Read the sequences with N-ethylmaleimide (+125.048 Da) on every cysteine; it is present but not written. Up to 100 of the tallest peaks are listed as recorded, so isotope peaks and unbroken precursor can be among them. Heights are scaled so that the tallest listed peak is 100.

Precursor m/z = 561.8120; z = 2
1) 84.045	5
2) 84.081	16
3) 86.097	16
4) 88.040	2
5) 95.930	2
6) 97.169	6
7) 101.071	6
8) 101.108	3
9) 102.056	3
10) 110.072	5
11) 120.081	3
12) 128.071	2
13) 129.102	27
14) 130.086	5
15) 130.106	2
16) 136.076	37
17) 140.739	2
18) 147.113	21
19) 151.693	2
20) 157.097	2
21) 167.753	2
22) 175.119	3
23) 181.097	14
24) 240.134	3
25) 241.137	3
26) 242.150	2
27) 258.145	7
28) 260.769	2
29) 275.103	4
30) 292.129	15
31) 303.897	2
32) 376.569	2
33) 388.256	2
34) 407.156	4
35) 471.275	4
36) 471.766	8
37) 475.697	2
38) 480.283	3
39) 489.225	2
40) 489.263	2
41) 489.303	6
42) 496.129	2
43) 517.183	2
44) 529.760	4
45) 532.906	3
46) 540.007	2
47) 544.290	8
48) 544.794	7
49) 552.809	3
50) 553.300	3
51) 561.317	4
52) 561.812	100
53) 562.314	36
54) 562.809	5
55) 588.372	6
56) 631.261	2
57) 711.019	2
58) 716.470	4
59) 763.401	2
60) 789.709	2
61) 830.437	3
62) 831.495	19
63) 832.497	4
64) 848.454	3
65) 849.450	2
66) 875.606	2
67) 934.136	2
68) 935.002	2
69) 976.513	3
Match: YQDKVTLQK
Reliability: 0.99
Could also be: -
Molecular formula: C50H83N13O16
Calculated mass: 1121.6081 Da
Mass error: +1.2 ppm
Matched intensity: 77%
Bond coverage: 8 of 8
Protein's organism: Drosophila melanogaster
Measured neutral mass: 1121.609 Da
Residues whose order the peaks leave open: none
Peak annotations: 84.045 imm(Q-NH3), 84.081 imm(K-NH3), 86.097 imm(L/I), 88.040 imm(D), 101.071 imm(Q), 101.108 imm(K), 129.102 y1-H2O, 130.086 y1-NH3, 130.106 y1-H2O isotope, 136.076 imm(Y), 147.113 y1, 242.150 internal-LQ, 258.145 y2-NH3, 275.103 b2-NH3, 292.129 b2, 388.256 y3, 407.156 b3, 471.275 y8-H2O^2+, 471.766 y8-NH3^2+, 480.283 y8^2+, 489.303 y4, 552.809 p-H2O^2+, 553.300 p-NH3^2+, 561.812 p^2+, 562.314 p^2+ isotope, 588.372 y5, 716.470 y6, 830.437 b7-H2O, 831.495 y7, 832.497 y7 isotope, 848.454 b7, 849.450 b7 isotope, 976.513 b8

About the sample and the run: Origin (species): Drosophila melanogaster. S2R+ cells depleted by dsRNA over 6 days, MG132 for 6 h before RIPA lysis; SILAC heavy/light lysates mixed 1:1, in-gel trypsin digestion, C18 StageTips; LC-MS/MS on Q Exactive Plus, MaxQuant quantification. Sample details: strain: S2R+; material: cells; genotype: control knockdown (lacZ dsRNA). The peptides result from digestion with trypsin. MS/MS on Q Exactive Plus, fragmentation by HCD.